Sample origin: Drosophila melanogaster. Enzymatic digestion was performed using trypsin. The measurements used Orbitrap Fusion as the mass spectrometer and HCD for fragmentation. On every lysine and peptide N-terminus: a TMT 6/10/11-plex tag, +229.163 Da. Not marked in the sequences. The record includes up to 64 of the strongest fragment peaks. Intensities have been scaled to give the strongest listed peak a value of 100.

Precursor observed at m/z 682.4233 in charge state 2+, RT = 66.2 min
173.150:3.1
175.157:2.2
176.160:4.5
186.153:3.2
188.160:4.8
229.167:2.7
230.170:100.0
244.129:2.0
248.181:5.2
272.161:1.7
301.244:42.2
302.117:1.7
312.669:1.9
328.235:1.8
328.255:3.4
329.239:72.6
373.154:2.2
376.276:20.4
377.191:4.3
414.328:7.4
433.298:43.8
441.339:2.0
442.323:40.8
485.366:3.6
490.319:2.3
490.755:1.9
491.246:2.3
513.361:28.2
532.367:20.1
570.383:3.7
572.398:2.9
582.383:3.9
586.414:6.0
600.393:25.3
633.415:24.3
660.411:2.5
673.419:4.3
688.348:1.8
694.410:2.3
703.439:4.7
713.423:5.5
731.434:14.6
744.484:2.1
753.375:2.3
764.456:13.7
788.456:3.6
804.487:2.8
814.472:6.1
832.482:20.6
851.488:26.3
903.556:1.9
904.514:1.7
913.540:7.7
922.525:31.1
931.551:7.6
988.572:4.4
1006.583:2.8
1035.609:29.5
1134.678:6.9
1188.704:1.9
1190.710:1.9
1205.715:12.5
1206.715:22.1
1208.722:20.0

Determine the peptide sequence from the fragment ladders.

Precursor m/z 682.4233 at 2+ works out to 1362.832 Da neutral mass.

y ladder, starting at 19.018 for water plus a proton, read from the C-terminus:
y1 376.276: +357.258 = K(+229.16)
y2 433.298: +57.022 = G
y3 532.367: +99.069 = V
y4 633.415: +101.048 = T
y5 764.456: +131.041 = M
y6 851.488: +87.032 = S
y7 922.525: +71.037 = A
y8 1035.609: +113.084 = L/I
Intact peptide (MH+) less the final y ion: 328.23 = V with the terminal +229.16

b ladder as read from the N-terminus, with a proton (1.007) as the base:
b1 329.239: +328.232 = V with the terminal +229.16
b2 442.323: +113.084 = L/I
b3 513.361: +71.038 = A
b4 600.393: +87.032 = S
b5 731.434: +131.041 = M
b6 832.482: +101.048 = T
b7 931.551: +99.069 = V
b8 988.572: +57.021 = G
(MH+ - H2O) less the final b ion: 357.26 = K(+229.16)

The match is VIASMTVGK (calculated mass 1362.831 Da). Telling L from I takes more than these masses.

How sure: very strong, 99%
Labelled peaks: 376.276 y1, 433.298 y2, 532.367 y3, 633.415 y4, 764.456 y5, 851.488 y6, 922.525 y7, 1035.609 y8, 329.239 b1, 442.323 b2, 513.361 b3, 600.393 b4, 731.434 b5, 832.482 b6, 931.551 b7, 988.572 b8, 904.514 y7-H2O, 582.383 b4-H2O, 713.423 b5-H2O, 814.472 b6-H2O, 913.540 b7-H2O, 301.244 a1, 414.328 a2, 485.366 a3, 572.398 a4, 703.439 a5, 804.487 a6, 903.556 a7, 673.419 precursor-H2O(2+), 272.161 internal IAS, 230.170 cleaved tag